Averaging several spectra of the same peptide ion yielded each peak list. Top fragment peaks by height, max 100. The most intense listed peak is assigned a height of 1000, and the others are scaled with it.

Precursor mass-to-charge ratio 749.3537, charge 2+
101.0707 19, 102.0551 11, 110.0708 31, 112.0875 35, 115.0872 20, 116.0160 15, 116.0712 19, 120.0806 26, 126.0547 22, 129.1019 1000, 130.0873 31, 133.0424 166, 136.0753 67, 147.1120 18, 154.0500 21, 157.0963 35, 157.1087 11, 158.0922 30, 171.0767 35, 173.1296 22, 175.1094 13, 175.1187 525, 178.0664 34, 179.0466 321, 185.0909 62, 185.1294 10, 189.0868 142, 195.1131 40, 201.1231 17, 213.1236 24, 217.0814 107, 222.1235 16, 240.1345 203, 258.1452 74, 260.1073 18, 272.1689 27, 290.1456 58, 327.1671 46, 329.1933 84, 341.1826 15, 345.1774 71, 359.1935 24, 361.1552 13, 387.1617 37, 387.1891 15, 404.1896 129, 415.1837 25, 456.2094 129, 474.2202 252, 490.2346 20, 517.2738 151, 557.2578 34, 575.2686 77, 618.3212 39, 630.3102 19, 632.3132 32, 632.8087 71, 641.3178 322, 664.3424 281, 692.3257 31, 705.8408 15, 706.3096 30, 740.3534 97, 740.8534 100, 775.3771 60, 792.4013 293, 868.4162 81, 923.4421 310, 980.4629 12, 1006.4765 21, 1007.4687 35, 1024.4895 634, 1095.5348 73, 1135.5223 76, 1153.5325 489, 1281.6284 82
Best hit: SEKETMQFLNDR - confident, 99%
Formula: C62H100N18O23S
Theoretical neutral mass: 1496.6929 Da
Matched intensity: 68%
Bond coverage: 11 of 11
Residues the ladder does not order: none
Peak identities: 175.1187 = y1, 290.1456 = y2, 404.1896 = y3, 517.2738 = y4, 664.3424 = y5, 792.4013 = y6, 923.4421 = y7, 1024.4895 = y8, 1153.5325 = y9, 1281.6284 = y10, 641.3178 = y10^2+, 705.8408 = y11^2+, 217.0814 = b2, 345.1774 = b3, 474.2202 = b4, 575.2686 = b5, 706.3096 = b6, 157.1087 = y1-18, 158.0922 = y1-17, 387.1617 = y3-17, 775.3771 = y6-17, 1006.4765 = y8-18, 1007.4687 = y8-17, 1135.5223 = y9-18, 632.3132 = y10-18^2+, 632.8087 = y10-17^2+, 327.1671 = b3-18, 456.2094 = b4-18, 557.2578 = b5-18, 189.0868 = a2, 740.3534 = parent-18^2+, 240.1345 = int EK-18, 258.1452 = int EK, 260.1073 = int MQ, 341.1826 = int KET-18, 359.1935 = int KET, 361.1552 = int TMQ, 387.1891 = int EKE, 490.2346 = int KETM, 101.0707 = imm. Q, 102.0551 = imm. E, 112.0875 = imm. R-17, 120.0806 = imm. F, 740.8534 = parent-18^2+ M+1

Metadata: The sample under study is from Homo sapiens. The spectra were recorded with HCD fragmentation.